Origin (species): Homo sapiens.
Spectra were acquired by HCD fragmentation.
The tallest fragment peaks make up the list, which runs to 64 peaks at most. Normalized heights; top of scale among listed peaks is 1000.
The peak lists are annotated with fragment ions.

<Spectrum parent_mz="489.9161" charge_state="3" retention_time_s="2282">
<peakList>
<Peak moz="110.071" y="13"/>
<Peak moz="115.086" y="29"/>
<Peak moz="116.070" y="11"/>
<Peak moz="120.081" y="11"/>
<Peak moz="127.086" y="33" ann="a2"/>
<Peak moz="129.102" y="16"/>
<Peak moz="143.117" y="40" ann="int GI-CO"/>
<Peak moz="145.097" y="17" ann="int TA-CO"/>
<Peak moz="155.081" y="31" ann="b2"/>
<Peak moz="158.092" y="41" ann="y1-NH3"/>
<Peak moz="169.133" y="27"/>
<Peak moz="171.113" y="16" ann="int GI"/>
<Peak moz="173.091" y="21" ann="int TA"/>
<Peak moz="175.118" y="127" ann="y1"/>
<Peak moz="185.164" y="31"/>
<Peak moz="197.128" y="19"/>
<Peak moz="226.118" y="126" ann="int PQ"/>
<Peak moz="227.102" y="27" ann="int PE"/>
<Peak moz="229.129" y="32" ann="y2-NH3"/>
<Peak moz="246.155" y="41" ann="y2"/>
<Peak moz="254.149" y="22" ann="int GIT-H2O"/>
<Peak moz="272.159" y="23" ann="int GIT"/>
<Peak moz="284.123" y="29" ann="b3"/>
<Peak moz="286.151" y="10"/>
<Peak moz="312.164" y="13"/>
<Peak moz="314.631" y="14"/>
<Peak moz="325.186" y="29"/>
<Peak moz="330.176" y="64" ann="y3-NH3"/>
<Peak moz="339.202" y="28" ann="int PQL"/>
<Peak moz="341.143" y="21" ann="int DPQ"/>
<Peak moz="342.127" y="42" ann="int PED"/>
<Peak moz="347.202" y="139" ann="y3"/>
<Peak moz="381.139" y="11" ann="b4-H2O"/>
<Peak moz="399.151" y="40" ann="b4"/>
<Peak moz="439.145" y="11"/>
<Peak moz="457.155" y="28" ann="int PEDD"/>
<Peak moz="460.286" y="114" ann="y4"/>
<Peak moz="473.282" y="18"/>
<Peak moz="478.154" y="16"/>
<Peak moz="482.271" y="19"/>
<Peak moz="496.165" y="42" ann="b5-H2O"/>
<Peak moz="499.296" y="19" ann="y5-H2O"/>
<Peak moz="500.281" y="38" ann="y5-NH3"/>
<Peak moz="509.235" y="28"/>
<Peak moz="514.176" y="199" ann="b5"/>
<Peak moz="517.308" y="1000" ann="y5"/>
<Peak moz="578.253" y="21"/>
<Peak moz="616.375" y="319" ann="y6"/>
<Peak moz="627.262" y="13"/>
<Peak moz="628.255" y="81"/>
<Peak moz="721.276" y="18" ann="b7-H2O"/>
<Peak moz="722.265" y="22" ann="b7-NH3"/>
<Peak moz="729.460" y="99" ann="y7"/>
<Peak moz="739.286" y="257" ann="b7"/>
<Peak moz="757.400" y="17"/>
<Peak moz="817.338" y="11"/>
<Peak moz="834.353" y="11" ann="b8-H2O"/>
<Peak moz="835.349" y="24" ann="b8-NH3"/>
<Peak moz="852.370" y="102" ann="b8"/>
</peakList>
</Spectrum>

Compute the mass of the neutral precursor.
Take the m/z, subtract 1.00728, multiply what remains by 3, and you get 1466.726 Da.

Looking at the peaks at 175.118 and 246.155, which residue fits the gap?
The difference is 71.037, which corresponds to alanine (A), residue mass 71.037.

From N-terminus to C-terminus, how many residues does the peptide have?
Its length is 14 residues.

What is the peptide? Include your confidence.
GPEDDPQLVGITAR
How sure: 99%
Alternative assignments: -

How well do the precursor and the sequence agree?
The error is -6.8 ppm, given a calculated m/z of 489.9195.